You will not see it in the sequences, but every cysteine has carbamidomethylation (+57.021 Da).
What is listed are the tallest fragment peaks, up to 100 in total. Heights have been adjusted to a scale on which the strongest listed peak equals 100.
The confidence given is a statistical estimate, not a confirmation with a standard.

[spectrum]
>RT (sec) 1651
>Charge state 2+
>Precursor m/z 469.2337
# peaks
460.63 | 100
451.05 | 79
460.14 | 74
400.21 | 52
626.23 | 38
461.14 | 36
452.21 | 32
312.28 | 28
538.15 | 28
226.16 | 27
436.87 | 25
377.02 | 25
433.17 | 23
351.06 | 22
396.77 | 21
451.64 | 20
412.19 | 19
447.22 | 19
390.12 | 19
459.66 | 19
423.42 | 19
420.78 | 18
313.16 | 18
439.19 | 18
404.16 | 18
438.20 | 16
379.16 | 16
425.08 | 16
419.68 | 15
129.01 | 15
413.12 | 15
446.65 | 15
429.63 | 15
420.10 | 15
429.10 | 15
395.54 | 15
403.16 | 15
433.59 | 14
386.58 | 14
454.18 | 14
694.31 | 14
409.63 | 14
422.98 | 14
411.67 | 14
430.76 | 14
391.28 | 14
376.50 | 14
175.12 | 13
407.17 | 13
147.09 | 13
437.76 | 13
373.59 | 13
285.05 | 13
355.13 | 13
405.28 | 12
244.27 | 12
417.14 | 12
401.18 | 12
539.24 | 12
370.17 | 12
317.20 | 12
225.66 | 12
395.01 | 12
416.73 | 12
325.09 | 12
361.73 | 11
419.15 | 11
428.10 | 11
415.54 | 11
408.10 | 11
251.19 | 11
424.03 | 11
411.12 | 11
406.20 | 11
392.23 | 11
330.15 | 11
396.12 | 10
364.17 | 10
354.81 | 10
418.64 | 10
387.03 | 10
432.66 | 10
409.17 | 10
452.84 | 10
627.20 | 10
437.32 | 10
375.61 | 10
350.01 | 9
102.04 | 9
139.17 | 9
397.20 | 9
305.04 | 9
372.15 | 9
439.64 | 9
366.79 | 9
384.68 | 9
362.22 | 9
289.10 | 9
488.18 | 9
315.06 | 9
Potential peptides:
- QRDPEHR (0.80)
Precursor neutral mass: 936.453 Da
Marked peaks: 175.12 -> y1 | 285.05 -> b2 | 312.28 -> y2 | 372.15 -> a3 | 400.21 -> b3 | 401.18 -> b3 M+1 | 460.63 -> prec-H2O^2+ | 538.15 -> y4 | 539.24 -> y4 M+1 | 626.23 -> b5 | 627.20 -> b5 M+1

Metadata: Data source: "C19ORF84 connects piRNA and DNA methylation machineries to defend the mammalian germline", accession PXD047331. Sample source (organism): Mus musculus. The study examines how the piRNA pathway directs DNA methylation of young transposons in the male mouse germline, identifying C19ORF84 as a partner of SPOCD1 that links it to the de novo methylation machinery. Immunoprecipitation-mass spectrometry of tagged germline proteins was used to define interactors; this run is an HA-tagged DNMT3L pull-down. Protease for the digest: trypsin. The mass spectrometer used was Orbitrap Fusion Lumos, with HCD as the fragmentation method. The fragment scans are low resolution (about ±0.5 m/z).